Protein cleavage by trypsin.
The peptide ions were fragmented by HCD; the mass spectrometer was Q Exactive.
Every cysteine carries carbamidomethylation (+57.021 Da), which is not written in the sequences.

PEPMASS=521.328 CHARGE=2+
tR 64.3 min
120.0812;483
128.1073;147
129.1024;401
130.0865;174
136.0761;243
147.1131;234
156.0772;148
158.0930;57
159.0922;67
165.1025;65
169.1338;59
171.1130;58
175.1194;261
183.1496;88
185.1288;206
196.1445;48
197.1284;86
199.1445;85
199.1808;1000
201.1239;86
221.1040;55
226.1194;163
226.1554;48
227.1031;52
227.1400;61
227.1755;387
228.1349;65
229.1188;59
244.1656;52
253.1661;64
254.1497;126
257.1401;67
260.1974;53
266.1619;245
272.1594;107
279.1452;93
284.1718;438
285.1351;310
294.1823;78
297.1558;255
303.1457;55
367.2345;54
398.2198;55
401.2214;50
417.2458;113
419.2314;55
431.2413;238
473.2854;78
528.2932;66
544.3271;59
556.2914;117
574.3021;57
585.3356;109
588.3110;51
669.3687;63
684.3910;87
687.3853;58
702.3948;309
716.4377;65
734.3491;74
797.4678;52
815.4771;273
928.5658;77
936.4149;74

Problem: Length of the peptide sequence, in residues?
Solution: The peptide is 9 residues long.

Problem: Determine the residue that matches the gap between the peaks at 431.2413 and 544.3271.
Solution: The gap equals 113.0858 and corresponds to leucine or isoleucine (L/I), which has a residue mass of 113.0841.

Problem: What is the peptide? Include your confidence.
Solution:
- ILIGTIFHK | secure

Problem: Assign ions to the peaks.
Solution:
199.1808 → a2
120.0812 → immonium F
284.1718 → y2
129.1024 → y1-H2O
227.1755 → b2
285.1351 → internal-FH
702.3948 → y6
815.4771 → y7
266.1619 → y2-H2O
431.2413 → y3
147.1131 → y1
130.0865 → y1-NH3
254.1497 → internal-IGT-H2O
272.1594 → internal-IGT
684.3910 → y6-H2O
928.5658 → y8
257.1401 → internal-FH-CO
544.3271 → y4
171.1130 → internal-IG
398.2198 → internal-IFH
419.2314 → internal-GTIF
797.4678 → y7-H2O